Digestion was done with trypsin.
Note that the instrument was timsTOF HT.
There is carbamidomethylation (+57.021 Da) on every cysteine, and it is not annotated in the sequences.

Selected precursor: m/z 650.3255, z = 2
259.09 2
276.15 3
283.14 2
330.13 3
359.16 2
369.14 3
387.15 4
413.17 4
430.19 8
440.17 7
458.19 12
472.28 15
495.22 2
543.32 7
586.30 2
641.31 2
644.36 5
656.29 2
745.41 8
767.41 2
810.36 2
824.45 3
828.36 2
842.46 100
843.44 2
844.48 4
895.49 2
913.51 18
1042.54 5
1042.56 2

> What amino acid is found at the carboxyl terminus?
K, lysine.

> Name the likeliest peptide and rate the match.
* GAEEAPTTAPVEK, probability 0.99

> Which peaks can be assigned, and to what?
m/z 259.09: internal EE
m/z 276.15: y2
m/z 330.13: internal AEE
m/z 369.14: b4-H2O
m/z 387.15: b4
m/z 430.19: a5
m/z 440.17: b5-H2O
m/z 458.19: b5
m/z 472.28: y4
m/z 543.32: y5
m/z 586.30: y11^2+
m/z 641.31: parent-H2O^2+
m/z 644.36: y6
m/z 656.29: b7
m/z 745.41: y7
m/z 810.36: b9-H2O
m/z 824.45: y8-H2O
m/z 828.36: b9
m/z 842.46: y8
m/z 895.49: y9-H2O
m/z 913.51: y9
m/z 1042.54: y10

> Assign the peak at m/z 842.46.
The ion y8 gives the peak at m/z 842.46; it corresponds to the last 8 residues (PTTAPVEK), charge 1+.

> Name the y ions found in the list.
y2, y4, y5, y6, y7, y8, y9, y10 and y11.

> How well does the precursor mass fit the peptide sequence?
m/z calculated: 650.3250. Resulting error: +0.8 ppm.

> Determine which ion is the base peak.
The peak at m/z 842.46 belongs to y8, i.e. the last 8 residues (PTTAPVEK), charge 1+.